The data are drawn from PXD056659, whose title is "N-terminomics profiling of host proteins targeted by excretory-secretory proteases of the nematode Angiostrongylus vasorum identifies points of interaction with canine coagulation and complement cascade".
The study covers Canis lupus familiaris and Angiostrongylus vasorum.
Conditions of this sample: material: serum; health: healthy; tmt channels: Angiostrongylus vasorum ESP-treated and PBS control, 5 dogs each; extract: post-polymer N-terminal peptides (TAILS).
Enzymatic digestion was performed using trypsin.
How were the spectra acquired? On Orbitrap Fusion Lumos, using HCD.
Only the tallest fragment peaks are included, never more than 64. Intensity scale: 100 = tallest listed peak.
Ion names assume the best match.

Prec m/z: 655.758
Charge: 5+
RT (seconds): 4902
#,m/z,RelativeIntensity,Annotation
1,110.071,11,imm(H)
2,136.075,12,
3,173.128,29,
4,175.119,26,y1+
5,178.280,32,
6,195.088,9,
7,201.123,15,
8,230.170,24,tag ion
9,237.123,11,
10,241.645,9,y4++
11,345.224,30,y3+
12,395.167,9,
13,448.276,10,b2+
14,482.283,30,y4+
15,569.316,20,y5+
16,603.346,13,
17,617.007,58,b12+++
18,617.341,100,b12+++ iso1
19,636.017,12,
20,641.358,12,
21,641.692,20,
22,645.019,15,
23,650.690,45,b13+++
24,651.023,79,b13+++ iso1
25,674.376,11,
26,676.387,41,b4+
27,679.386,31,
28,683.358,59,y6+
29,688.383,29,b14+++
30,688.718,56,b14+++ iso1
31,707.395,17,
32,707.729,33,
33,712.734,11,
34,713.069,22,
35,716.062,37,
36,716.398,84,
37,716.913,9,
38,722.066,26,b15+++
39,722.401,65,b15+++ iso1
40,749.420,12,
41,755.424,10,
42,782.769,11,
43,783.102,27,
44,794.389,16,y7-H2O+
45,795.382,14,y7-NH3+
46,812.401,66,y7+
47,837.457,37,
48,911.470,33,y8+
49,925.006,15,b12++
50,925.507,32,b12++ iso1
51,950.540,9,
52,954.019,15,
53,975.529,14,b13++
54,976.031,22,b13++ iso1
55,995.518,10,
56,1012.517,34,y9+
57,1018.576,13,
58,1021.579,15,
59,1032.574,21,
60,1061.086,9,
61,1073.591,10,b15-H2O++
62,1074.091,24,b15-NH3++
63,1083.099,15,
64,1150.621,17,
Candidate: [TMT6plex]-FALDQK[TMT6plex]MRPSTDTLTVTVENSHGLR, near certain
Chemical formula: C136[13C]8H238N38[15N]2O44S
Calculated mass: 3273.7545 Da
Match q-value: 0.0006
Cleavage: one end was not made by the enzyme
Residues whose order the peaks leave open: F1-A2, L3-D4, Q5-D12, G23-L24